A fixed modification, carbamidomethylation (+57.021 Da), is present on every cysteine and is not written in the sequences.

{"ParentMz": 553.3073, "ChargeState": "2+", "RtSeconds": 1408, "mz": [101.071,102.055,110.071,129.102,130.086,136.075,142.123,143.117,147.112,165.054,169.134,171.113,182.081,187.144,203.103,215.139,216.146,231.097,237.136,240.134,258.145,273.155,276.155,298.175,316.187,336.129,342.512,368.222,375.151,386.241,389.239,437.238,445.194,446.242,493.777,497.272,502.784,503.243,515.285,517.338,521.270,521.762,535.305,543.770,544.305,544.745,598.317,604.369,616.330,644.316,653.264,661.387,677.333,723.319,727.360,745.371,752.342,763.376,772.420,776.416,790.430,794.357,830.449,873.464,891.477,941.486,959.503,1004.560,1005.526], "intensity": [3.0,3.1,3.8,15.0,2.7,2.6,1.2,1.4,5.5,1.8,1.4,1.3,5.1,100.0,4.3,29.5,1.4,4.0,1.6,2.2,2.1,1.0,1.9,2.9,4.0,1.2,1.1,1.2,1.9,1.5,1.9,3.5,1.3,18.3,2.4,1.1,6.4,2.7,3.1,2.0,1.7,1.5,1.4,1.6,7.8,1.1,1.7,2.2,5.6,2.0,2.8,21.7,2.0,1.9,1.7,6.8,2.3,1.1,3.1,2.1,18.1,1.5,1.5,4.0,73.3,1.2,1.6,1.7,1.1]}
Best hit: TLTEGSKLEK
Est. probability: 99%
Modifications: none | Molecular formula: C47H84N12O18 | Theoretical neutral mass: 1104.6027 Da | Cleavages seen: 9 of 9 | From protein: Enoyl-CoA hydratase, mitochondrial (ECHS1, P30084) | Taxon: Homo sapiens | Precursor neutral mass: 1104.600 Da
Marked peaks:
- imm E, 102.055
- y1-H2O, 129.102
- y1-NH3, 130.086
- y1, 147.112
- a2, 187.144
- TE-CO internal, 203.103
- b2, 215.139
- TE internal, 231.097
- y2-H2O, 258.145
- GSK internal, 273.155
- y2, 276.155
- b3-H2O, 298.175
- b3, 316.187
- TEGS internal, 375.151
- GSKL internal, 386.241
- y3, 389.239
- y8-H2O 2+, 437.238
- y8 2+, 446.242
- y9-H2O 2+, 493.777
- y9 2+, 502.784
- y4, 517.338
- prec-H2O 2+, 544.305
- y5, 604.369
- y6, 661.387
- y7-H2O, 772.420
- y7, 790.430
- y8-H2O, 873.464
- y8, 891.477
- b9-H2O, 941.486
- b9, 959.503
- y9, 1004.560

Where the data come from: Species of origin: Homo sapiens. Fragmentation type: HCD.